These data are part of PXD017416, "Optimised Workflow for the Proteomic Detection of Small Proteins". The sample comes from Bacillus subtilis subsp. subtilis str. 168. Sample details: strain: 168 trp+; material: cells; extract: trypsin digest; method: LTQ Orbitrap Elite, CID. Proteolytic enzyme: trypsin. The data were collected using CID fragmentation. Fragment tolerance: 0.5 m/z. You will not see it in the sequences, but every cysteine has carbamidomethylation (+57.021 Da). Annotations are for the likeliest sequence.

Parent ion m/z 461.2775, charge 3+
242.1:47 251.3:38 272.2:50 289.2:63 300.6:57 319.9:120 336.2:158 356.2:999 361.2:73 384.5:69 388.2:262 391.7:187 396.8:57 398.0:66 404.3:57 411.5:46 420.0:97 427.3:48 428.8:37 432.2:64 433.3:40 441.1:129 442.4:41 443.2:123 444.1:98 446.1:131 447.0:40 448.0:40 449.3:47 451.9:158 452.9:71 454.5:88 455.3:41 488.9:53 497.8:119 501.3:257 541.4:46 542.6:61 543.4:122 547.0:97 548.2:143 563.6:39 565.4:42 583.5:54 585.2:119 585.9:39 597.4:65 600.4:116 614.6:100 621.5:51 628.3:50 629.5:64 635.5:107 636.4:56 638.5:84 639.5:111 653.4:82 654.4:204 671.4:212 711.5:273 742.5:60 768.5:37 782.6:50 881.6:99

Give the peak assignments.
y2 +NR at 289.2 | y3 +V at 388.2 | y4 +I at 501.3 | y5 +I at 614.6 | y6 +P at 711.5 | y6²⁺ at 356.2 | y7 +A at 782.6 | y7²⁺ at 391.7 | b6 at 600.4 | b6²⁺ at 300.6 | b7 +A at 671.4 | b7²⁺ at 336.2 | b8 +P at 768.5 | b9 +I at 881.6 | b9²⁺ at 441.1 | b10²⁺ +I at 497.8 | y2-NH3 at 272.2 | b3-H2O at 242.1

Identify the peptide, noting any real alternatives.
STANLLAPIIVNR [99%]

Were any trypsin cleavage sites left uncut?
Zero.

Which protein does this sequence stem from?
Flagellar assembly factor FliW (fliW, P96503), residues 105 to 117.

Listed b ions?
b6, b7, b8, b9 and b10.